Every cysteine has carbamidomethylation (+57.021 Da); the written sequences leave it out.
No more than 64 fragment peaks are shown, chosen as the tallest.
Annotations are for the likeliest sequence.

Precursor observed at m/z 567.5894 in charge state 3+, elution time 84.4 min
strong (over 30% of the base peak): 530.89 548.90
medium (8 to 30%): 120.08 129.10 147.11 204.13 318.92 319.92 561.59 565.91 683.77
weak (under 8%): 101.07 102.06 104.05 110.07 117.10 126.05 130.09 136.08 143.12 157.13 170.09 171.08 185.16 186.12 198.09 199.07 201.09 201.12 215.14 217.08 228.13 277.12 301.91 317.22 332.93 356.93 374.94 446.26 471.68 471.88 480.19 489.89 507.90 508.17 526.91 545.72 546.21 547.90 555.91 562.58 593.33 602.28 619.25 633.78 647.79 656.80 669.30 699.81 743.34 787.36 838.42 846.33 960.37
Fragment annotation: 561.59 -> precursor-18^3; 120.08 -> F immonium; 204.13 -> y(2); 129.10 -> y(1)-18; 147.11 -> y(1); 683.77 -> b(12)-18^2; 743.34 -> y(13)^2; 130.09 -> y(1)-17; 593.33 -> y(5); 317.22 -> y(3); 960.37 -> b(9)-17; 446.26 -> y(4); 186.12 -> y(2)-18; 619.25 -> b(11)-18^2; 104.05 -> M immonium; 199.07 -> b(2)-17; 546.21 -> b(10)-17^2; 699.81 -> y(12)^2; 545.72 -> b(10)-18^2; 647.79 -> y(11)-17^2; 480.19 -> b(9)-18^2; 838.42 -> y(7); 198.09 -> b(2)-18; 846.33 -> b(8)-17; 101.07 -> a(1)
Likeliest peptide: QSSSSRDDNMFQ[Deamidated]IGK, probability 99%
Precursor error: -0.5 ppm
Explained intensity: 38%
Backbone bonds with an ion: 8 of 14
Neutral mass: 1699.746 Da
Stretches of unproven order: Q1-S2, S4-D8, N9-M10

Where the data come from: Species of origin: Homo sapiens. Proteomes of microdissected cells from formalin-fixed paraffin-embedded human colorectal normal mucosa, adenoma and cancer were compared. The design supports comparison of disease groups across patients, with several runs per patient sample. Peptides were generated by digestion with trypsin. The method of fragmentation was HCD.